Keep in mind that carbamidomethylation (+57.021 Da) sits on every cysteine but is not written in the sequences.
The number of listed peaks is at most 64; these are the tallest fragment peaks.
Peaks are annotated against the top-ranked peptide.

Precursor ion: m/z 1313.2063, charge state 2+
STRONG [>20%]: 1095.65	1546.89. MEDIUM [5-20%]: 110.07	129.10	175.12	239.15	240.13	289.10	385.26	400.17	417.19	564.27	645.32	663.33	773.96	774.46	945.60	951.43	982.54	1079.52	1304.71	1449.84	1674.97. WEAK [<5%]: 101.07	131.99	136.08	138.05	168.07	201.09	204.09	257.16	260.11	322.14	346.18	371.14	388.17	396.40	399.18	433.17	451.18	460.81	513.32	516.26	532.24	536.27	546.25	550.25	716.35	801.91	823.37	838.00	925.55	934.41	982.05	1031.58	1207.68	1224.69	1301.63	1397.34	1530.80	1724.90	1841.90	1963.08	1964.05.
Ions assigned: 175.12: y1+ +R | 385.26: y3+ +PL | 513.32: y4+ +Q | 1095.65: y10+ | 1224.69: y11+ +E | 1449.84: y13+ +PK | 1546.89: y14+ +P | 773.96: y14++ | 1674.97: y15+ +K | 838.00: y15++ | 1963.08: y17+ +CQ | 982.05: y17++ | 1031.58: y18++ +V | 564.27: b5+ | 663.33: b6+ +V | 823.37: b7+ +C | 951.43: b8+ +Q | 1079.52: b9+ +K | 1207.68: y11-NH3+ | 346.18: b3-H2O+ | 546.25: b5-H2O+ | 645.32: b6-H2O+ | 934.41: b8-NH3+ | 536.27: a5+ | 1304.71: p-NH3++ | 201.09: internal AE | 257.16: internal QK | 260.11: internal VC | 289.10: internal CQ | 322.14: internal SYA | 388.17: internal VCQ | 417.19: internal CQK | 451.18: internal SYAE | 101.07: immonium Q | 136.08: immonium Y | 774.46: y14++ 13C
Proposed sequence: LSYAEVCQKPPKEPSSVLVQPLR (confidence 0.99)
Calculated monoisotopic mass: 2624.3996 Da | Mass error: -0.6 ppm | Intensity explained: 77% | Taxon: Homo sapiens | Precursor neutral mass: 2624.398 Da | Order taken from the database: L1-E5, P11-K12, P14-V19, P21-L22

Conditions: The sample is from Homo sapiens. Experimental condition: run type: fraction series; strain: MHCC97H; material: cells; health: hepatocellular carcinoma; method: Q Exactive, data-dependent LC-MS/MS. Precursor fragmentation: HCD.